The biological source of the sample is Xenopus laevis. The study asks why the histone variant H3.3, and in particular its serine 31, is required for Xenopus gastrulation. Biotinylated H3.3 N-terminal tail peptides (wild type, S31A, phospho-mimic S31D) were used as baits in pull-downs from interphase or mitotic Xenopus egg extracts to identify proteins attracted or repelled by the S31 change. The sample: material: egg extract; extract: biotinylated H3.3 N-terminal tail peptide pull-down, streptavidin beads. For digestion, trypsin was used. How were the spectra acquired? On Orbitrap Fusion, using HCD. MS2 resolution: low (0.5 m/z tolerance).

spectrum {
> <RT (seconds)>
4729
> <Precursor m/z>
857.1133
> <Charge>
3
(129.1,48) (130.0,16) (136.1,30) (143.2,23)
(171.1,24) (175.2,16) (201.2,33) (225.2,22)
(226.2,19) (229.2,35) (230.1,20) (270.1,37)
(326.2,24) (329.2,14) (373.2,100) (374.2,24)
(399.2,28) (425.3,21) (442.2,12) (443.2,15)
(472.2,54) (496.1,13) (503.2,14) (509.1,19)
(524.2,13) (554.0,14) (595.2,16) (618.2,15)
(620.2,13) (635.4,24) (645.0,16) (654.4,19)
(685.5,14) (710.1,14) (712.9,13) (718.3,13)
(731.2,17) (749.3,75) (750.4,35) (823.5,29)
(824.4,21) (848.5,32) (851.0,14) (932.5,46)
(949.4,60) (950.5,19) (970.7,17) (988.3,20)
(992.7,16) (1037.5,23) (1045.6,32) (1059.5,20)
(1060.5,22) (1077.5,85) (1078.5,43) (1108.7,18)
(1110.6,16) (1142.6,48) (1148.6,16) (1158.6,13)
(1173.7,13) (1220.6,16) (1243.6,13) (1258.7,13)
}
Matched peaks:
136.1  immonium Y
171.1  b2
175.2  y1
270.1  b3
373.2  y3
374.2  y3 iso1
399.2  b4
472.2  y4
635.4  y5
710.1  y13++
749.3  y6
750.4  y6 iso1
823.5  b8
848.5  y7
949.4  y8
950.5  y8 iso1
988.3  y18++
1037.5  b10 or y19++
1059.5  y9-H2O
1060.5  y9-NH3
1077.5  y9
1078.5  y9 iso1
Hits:
* GIVEPVEVVDNGNGIQTVNYVPTR [good]
Molecular formula: C112H181N31O38
Calculated mass: 2568.3184 Da
Intensity explained: 50%
Bonds covered: 14 of 23
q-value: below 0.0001
Species: Xenopus laevis
Neutral mass: 2568.318 Da